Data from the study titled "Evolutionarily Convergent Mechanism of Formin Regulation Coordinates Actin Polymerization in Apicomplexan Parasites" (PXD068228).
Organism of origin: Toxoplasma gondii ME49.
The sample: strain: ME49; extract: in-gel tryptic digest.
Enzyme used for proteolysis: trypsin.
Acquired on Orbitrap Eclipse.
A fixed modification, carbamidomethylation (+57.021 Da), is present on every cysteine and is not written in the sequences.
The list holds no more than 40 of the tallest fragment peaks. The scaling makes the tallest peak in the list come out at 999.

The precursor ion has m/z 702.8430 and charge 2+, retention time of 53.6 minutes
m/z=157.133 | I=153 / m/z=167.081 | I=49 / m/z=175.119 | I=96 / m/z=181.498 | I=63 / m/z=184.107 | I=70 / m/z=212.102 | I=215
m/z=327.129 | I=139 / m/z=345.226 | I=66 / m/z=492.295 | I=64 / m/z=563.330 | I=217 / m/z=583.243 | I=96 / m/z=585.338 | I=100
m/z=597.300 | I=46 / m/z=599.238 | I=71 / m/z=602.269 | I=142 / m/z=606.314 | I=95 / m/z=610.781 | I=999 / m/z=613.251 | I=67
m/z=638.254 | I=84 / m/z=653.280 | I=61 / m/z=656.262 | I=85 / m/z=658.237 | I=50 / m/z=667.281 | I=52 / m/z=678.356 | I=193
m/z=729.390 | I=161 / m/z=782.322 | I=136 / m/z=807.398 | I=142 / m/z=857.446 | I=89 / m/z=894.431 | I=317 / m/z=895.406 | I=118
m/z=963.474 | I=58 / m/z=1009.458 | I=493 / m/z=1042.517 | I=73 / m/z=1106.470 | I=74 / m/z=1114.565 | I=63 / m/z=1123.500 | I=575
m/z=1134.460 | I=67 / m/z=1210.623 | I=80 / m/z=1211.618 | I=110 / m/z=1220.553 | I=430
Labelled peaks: 175.119 [y(1)] | 345.226 [y(3)] | 492.295 [y(4)] | 563.330 [y(5)] | 678.356 [y(6)] | 807.398 [y(7)] | 894.431 [y(8)] | 1009.458 [y(9)] | 1123.500 [y(10)] | 1220.553 [y(11)] | 610.781 [y(11)^2] | 1106.470 [y(10)-NH3] | 602.269 [y(11)-NH3^2] | 157.133 [a(2)] | 184.107 [PN-CO internal] | 212.102 [PN internal] | 327.129 [PND internal]
Suggested sequence: AIPNDSEDAFAVR
Conf.: near certain
Modified residues: none
Chemical formula: C60H93N17O22
Theoretical neutral mass: 1403.6681 Da
Error: +2.4 ppm
Bonds covered: 10 of 12
Protein: FHA domain-containing protein (TGME49_267600, S8EYV9)
Position in protein: 339-351
Observed mass: 1403.671 Da
Order not fixed by the main ion series: A1-I2, A11-V12
Probably co-isolated: HSWGANELPAGQQGSPLAER (3+, m/z 702.34): 585.338 [y(5)] | 653.280 [b(6)] | 729.390 [y(7)] | 782.322 [b(7)] | 857.446 [y(8)] | 895.406 [b(8)] | 1210.623 [y(12)]